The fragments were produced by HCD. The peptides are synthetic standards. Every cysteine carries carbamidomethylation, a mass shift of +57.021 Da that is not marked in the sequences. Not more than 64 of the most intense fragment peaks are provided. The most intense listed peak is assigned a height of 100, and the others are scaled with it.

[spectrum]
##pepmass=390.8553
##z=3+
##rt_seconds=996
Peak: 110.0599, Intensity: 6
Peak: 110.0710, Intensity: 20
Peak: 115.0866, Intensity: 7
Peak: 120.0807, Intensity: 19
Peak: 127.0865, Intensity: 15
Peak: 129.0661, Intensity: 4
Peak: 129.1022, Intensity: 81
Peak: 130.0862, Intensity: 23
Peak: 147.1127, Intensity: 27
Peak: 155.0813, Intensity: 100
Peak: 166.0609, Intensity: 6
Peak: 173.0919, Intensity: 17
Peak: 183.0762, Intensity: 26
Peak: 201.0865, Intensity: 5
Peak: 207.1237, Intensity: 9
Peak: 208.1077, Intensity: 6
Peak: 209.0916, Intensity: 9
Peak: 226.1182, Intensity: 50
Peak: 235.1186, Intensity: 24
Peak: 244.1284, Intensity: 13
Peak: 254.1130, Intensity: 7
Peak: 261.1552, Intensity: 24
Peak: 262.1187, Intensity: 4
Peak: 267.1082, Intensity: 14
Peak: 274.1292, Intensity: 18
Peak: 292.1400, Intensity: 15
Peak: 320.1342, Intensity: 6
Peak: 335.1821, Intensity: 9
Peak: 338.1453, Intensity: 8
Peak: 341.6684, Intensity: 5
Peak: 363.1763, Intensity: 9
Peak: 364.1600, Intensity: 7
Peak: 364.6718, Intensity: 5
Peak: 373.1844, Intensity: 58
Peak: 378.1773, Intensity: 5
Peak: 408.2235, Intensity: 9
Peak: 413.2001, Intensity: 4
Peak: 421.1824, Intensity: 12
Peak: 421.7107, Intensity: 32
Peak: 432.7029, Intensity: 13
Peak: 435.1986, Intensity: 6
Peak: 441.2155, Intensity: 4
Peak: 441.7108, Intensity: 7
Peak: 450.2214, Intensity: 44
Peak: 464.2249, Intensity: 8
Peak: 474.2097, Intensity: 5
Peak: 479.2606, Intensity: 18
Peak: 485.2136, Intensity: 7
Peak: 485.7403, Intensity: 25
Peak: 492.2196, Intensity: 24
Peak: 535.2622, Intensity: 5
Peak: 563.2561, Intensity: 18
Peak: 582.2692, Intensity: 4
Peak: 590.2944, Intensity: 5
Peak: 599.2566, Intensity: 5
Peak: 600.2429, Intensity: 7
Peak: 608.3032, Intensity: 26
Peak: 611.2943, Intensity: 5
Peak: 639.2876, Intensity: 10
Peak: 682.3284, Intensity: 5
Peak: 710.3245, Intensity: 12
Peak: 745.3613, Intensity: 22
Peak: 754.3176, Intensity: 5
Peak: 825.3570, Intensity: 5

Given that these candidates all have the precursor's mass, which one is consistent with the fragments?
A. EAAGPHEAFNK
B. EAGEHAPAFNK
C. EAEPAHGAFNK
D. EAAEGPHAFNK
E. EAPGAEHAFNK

A

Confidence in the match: 0.99
Assigned peaks:
imm H: 110.0710
imm F: 120.0807
int GP-28: 127.0865
int AG: 129.0661
y1-18: 129.1022
y1-17: 130.0862
y1: 147.1127
int GP: 155.0813
a2: 173.0919
b2-18: 183.0762
b2: 201.0865
int PH-28: 207.1237
int AGP: 226.1182
int PH: 235.1186
a3: 244.1284
b3-18: 254.1130
y2: 261.1552
int FN: 262.1187
int HE: 267.1082
int GPH: 292.1400
int HEA-18: 320.1342
int HEA: 338.1453
int AGPH: 363.1763
int PHE: 364.1600
y6-17(2+): 364.6718
y6(2+): 373.1844
y3: 408.2235
y7-17(2+): 413.2001
int GPHE: 421.1824
y7(2+): 421.7107
int PHEA: 435.1986
y8-18(2+): 441.2155
y8-17(2+): 441.7108
y8(2+): 450.2214
y4: 479.2606
int HEAF: 485.2136
y9(2+): 485.7403
a6: 535.2622
b6: 563.2561
int PHEAF: 582.2692
y5-18: 590.2944
y5: 608.3032
y6: 745.3613